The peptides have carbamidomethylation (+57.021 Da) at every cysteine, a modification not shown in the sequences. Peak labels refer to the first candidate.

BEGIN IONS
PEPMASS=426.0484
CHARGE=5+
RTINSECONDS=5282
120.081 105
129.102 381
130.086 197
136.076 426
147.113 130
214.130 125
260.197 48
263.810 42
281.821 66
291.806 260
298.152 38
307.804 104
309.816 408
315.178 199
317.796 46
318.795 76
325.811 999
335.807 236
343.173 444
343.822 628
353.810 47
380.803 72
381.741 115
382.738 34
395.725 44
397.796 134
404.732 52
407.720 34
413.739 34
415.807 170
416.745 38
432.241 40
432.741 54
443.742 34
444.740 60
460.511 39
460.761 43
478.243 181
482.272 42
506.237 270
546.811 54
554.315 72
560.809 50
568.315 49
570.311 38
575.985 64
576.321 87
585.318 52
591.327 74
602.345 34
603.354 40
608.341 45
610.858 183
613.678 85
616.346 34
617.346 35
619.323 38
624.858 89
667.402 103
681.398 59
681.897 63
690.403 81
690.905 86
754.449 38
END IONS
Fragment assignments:
mz,ion
120.081,imm(F)
129.102,y1-H2O
130.086,y1-NH3
136.076,imm(Y)
147.113,y1
214.130,b2
260.197,y2
315.178,a3
343.173,b3
478.243,a4
506.237,b4
585.318,b13+++
591.327,a5
619.323,b5
681.398,y10-H2O++
681.897,y10-H2O++ isotope
690.403,y10++
690.905,y10++ isotope
754.449,y11++
Interpretation: RGEYIKTWRPRYFLLK
Posterior probability: 99%
Backbone bonds with an ion: 8 of 15 | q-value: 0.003 | Neutral mass: 2125.206 Da | Order not shown by the fragments: R1-G2, T7-F13

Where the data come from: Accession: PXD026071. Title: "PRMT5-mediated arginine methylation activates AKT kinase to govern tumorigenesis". The sample material stems from Homo sapiens. Sample conditions: strain: HEK293T; material: cells; genotype: HA-AKT1 overexpression; time: 48 h post transfection; extract: HA immunoprecipitation, AKT1 gel band. Digestion: trypsin. Tandem mass spectra were obtained on Orbitrap Fusion Lumos by means of HCD fragmentation.